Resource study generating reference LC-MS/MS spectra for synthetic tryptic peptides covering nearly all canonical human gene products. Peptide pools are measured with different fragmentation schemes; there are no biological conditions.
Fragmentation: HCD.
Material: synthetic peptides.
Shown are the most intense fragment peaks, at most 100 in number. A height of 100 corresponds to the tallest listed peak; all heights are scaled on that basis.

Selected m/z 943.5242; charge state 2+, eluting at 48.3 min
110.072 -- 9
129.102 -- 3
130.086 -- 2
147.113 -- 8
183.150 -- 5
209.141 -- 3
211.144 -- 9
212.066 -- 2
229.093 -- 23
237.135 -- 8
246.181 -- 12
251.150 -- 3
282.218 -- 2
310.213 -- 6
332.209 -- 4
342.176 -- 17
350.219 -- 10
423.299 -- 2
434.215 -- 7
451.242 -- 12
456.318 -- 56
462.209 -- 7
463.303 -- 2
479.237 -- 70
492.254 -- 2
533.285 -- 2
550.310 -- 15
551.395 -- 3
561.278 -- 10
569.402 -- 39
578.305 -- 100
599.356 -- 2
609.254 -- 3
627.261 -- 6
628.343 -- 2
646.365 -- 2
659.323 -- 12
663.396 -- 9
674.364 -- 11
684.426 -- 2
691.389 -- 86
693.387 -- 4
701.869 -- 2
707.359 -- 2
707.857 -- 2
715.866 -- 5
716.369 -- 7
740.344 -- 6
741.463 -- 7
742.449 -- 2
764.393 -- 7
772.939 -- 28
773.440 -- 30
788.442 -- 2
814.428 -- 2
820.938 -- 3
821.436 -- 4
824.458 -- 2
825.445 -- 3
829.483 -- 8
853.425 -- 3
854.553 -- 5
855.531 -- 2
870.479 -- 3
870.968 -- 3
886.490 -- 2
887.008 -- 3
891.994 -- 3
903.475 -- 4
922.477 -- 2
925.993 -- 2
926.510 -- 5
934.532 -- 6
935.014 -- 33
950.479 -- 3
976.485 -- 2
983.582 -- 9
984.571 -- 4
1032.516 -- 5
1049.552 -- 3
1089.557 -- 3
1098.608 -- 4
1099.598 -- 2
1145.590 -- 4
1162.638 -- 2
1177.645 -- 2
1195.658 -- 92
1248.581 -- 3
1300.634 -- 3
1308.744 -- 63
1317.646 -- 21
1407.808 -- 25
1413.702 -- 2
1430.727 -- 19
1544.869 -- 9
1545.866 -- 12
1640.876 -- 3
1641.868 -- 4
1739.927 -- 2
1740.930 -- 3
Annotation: 110.072 is imm H, 129.102 is y1-H2O, 130.086 is y1-NH3, 147.113 is y1, 183.150 is int LP-CO, 209.141 is int HV-CO, 211.144 is int LP, 212.066 is b2-NH3, 229.093 is b2, 237.135 is int HV, 246.181 is y2, 251.150 is int LH, 310.213 is int VLP, 342.176 is b3, 350.219 is int LHV, 423.299 is int LPLV, 451.242 is a4, 456.318 is y4, 462.209 is b4-NH3, 463.303 is int LHVL, 479.237 is b4, 550.310 is a5, 561.278 is b5-NH3, 569.402 is y5, 578.305 is b5, 627.261 is int PDELGD, 646.365 is y12-NH3++, 659.323 is b12++, 663.396 is a6, 674.364 is b6-NH3, 684.426 is y6, 691.389 is b6, 707.359 is b13-NH3++, 707.857 is b13-NH3++ isotope, 715.866 is b13++, 716.369 is b13++ isotope, 764.393 is b14++, 772.939 is y14++, 773.440 is y14++ isotope, 788.442 is b7, 820.938 is b15++, 821.436 is b15++ isotope, 829.483 is y15++, 870.479 is b16++, 903.475 is b8, 935.014 is prec-NH3++, 983.582 is y9, 1032.516 is b9, 1098.608 is y10, 1145.590 is b10, 1177.645 is y11-H2O, 1195.658 is y11, 1308.744 is y12, 1317.646 is b12, 1407.808 is y13, 1413.702 is b13-NH3, 1430.727 is b13, 1544.869 is y14, 1545.866 is y14 isotope, 1640.876 is b15, 1641.868 is b15 isotope, 1739.927 is b16, 1740.930 is b16 isotope
Ranking:
- NNLHVLPDELGDLPLVK	high, 99%
PTMs: none; Elemental formula: C85H140N22O26; Precursor mass error: +1.6 ppm; Explained intensity: 90%; Cleavages seen: 15 of 16; Measured neutral mass: 1885.034 Da; Stretches of unproven order: none